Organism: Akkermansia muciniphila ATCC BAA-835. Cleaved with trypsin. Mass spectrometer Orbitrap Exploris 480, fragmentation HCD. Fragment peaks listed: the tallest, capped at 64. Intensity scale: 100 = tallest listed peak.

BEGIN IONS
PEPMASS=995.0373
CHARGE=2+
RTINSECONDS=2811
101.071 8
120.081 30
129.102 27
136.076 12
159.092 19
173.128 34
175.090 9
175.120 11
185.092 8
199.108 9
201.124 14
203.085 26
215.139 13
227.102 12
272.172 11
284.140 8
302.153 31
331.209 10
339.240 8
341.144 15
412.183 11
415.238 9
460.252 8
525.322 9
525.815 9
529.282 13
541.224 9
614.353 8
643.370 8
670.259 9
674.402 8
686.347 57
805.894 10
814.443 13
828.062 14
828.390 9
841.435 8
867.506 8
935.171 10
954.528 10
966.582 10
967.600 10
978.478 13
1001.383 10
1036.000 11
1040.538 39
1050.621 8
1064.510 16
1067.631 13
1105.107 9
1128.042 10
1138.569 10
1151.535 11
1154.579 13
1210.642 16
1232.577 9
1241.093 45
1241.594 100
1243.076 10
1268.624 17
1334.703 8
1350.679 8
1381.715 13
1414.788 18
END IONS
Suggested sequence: LQGFEPILLGYDHFLAR
Estimated confidence: 90%
Monoisotopic mass: 1988.0520 Da
Precursor mass error: +4.1 ppm
Measured neutral mass: 1988.060 Da
Peak annotations: [(120.081, "Imm-F"), (1414.788, "y12"), (978.478, "y8"), (136.076, "Imm-Y"), (175.120, "y1"), (643.370, "y5"), (101.071, "Imm-Q")]
Further peaks fit a co-eluting peptide: MAVLNPLKVTITTLPENAEEMAEVLNNPEKPEEGVR (4+, m/z 994.77): b2 203.085, b3 302.153, y3 331.209, b4 415.238, y4 460.252, b5 529.282, y6 686.347, y7 814.443, b8 867.506, b9 966.582, y9 1040.538, b10 1067.631, y10 1154.579, y11 1268.624, y12 1381.715